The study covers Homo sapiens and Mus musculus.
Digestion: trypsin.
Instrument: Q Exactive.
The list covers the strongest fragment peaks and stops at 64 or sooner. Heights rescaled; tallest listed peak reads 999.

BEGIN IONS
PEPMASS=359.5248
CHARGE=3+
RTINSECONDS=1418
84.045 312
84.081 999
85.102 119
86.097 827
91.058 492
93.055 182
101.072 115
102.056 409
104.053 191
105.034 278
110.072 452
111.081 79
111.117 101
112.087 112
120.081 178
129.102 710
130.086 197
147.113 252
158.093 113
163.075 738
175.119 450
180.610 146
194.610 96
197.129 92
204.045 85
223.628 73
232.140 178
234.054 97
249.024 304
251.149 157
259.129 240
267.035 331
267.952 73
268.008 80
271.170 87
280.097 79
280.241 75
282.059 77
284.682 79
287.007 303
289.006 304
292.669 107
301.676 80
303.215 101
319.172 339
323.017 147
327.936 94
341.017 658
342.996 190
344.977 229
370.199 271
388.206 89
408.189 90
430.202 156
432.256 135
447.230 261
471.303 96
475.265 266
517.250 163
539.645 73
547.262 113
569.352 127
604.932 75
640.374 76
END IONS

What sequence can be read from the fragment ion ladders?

The neutral mass is 1075.553 Da for the 3+ precursor at m/z 359.5248.

y ions in order from the C-terminus, measured from water plus a proton (19.018):
y1 175.119: +156.101 = R
y2 232.140: +57.021 = G
y3 319.172: +87.032 = S
y4 447.230: +128.058 = Q
Whole peptide (MH+) minus the last y ion: 629.33 = a gap of unknown composition

In the b series, reading runs from the N-terminus and begins at a proton (1.007):
b2 251.149: +250.142 = a gap that fits H + L/I (order open)
b3 388.206: +137.057 = H
b4 517.250: +129.044 = E

Joining the ladders at b 517.250 and y 447.230: 113.09 = L/I

Result: [gap 250.142]HELQSGR, incomplete where a mass is shown. Mass does not tell L from I, so L stands for either.

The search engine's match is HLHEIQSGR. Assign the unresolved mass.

250.142 = HL (calculated 250.143)
Peptide mass: 1075.552 Da (calculated).

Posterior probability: 99%
Peak identities: 175.119 (y1+), 232.140 (y2+), 319.172 (y3+), 447.230 (y4+), 251.149 (b2+), 388.206 (b3+), 194.610 (b3++), 517.250 (b4+), 259.129 (b4++), 158.093 (y1-NH3+), 430.202 (y4-NH3+), 370.199 (b3-H2O+), 84.045 (E-H2O immonium), 86.097 (L/I immonium), 101.072 (Q immonium), 102.056 (E immonium), 110.072 (H immonium), 112.087 (R-NH3 immonium)